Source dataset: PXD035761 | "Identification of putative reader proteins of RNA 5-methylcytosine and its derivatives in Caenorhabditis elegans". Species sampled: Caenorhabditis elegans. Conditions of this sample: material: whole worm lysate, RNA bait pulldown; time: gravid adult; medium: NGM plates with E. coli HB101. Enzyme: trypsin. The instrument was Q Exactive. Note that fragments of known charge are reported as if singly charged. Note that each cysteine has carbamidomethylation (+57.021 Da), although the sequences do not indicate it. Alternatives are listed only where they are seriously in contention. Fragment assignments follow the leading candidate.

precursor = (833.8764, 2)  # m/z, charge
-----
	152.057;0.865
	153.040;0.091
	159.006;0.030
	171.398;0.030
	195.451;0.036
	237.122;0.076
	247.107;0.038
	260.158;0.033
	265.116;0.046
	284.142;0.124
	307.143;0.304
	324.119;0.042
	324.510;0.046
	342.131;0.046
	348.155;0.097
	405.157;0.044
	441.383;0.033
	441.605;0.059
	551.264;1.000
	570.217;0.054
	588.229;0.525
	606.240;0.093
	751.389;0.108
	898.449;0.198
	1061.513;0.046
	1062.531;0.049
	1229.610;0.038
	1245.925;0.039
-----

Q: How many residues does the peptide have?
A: The peptide has 13 residues.

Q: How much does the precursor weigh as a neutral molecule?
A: 1665.738 Da, which is the difference m/z − 1.00728 multiplied by 2.

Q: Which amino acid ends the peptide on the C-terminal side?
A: The residue is lysine (K).

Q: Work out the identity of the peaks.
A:
  551.264 y4
  588.229 b5-H2O
  307.143 y2
  898.449 y7
  606.240 b5
  237.122 int. TY-CO
  265.116 int. TY
  342.131 b3
  1061.513 y8
  405.157 int. PFC
  324.119 b3-H2O
  247.107 int. TY-H2O

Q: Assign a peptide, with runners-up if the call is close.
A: [Gln->pyro-Glu]-QETYTYFSLPFCK - 99%

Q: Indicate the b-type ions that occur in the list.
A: b3 and b5.

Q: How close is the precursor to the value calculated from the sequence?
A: m/z calculated: 833.8765. Resulting error: -0.1 ppm.

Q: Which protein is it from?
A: Transmembrane 9 superfamily member (CELE_Y41D4A.4, U4PRX8), residues 44 to 56.